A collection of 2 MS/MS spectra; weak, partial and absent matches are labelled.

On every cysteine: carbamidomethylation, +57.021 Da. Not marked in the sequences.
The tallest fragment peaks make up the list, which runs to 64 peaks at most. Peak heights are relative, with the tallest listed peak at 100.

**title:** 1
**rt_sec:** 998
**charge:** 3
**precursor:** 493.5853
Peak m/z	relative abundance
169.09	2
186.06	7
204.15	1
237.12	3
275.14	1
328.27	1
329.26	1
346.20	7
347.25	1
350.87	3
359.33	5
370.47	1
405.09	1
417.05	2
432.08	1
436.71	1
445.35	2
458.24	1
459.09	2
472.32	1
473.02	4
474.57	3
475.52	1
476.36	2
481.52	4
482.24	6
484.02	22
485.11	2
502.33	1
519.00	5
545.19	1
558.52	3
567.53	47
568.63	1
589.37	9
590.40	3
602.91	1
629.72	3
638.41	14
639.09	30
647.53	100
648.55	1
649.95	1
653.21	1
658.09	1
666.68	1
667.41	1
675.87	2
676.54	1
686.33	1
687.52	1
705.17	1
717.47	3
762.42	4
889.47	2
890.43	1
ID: GKCPFGDKSNLAGK
Probability: 0.98
Competing matches: none found
Calculated monoisotopic mass: 1477.7347 Da
Species: Saccharomyces cerevisiae
Ions assigned: 346.20 [b3]; 359.33 [y7++]; 445.35 [y9++]; 519.00 [y10++]; 558.52 [y11-H2O++]; 567.53 [y11++]; 589.37 [y6]; 638.41 [b12++ or y12-H2O++]; 647.53 [y12++]; 717.47 [y7]; 762.42 [b7]; 889.47 [y9]

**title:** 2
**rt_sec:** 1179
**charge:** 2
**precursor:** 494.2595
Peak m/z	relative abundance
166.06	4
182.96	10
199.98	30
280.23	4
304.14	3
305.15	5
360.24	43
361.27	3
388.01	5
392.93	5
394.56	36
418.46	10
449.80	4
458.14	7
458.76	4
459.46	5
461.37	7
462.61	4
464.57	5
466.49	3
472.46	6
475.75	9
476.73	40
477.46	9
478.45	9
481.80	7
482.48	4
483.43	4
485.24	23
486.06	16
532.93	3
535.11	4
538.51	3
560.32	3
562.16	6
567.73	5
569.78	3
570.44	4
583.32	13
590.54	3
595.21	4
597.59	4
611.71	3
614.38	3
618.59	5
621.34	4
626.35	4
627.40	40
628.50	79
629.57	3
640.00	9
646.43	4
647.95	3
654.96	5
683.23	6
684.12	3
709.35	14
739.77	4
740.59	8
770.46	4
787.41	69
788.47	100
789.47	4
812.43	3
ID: unidentified

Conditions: Species of origin: Saccharomyces cerevisiae. Recorded for this sample: material: whole cells; medium: SD medium pH 4.0 with arginine and lysine; time: 1 h; extract: SDS-PAGE gel slice, trypsin digest; silac mix: light untreated control and heavy 1 mM NaNO2. Cleaved with trypsin. MS2 spectra: CID, acquired on LTQ Orbitrap. Fragments were measured at unit resolution, so match them within 0.5 m/z.